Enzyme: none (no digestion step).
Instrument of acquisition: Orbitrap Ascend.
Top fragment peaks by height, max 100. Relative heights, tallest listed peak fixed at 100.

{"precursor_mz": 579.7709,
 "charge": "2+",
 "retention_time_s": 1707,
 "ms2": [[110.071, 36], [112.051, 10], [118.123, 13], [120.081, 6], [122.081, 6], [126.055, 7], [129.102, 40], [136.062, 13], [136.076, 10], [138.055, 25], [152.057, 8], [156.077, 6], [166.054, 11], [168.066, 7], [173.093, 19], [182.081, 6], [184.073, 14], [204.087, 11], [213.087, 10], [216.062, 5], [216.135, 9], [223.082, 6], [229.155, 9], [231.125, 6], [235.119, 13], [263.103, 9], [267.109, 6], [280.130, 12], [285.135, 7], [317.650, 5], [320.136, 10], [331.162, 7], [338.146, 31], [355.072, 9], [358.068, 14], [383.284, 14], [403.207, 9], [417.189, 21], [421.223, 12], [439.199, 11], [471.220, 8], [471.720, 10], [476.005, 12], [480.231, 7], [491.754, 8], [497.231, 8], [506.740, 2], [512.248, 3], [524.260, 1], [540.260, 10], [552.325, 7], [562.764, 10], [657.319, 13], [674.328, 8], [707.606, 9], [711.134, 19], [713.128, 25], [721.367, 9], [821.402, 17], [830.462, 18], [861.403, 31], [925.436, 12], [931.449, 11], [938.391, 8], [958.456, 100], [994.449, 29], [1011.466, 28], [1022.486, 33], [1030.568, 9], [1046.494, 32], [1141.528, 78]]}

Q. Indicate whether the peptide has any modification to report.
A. No, nothing to report.

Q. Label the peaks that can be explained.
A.
110.071 → imm H
120.081 → imm F
173.093 → a2
263.103 → y2-NH3
280.130 → y2
320.136 → b3-H2O
338.146 → b3
417.189 → y3
471.220 → y7-NH3++
497.231 → b8++
674.328 → y5
821.402 → y6
861.403 → b7-H2O
958.456 → y7

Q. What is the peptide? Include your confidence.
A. {"AEHFEKHNF": "99%"}

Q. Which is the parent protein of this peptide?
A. Exocyst complex component 2 (EXOC2, Q96KP1), residues 730 to 738.

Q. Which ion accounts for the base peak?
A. Ion y7 is the peak at m/z 958.456: the last 7 residues (HFEKHNF), charge 1+.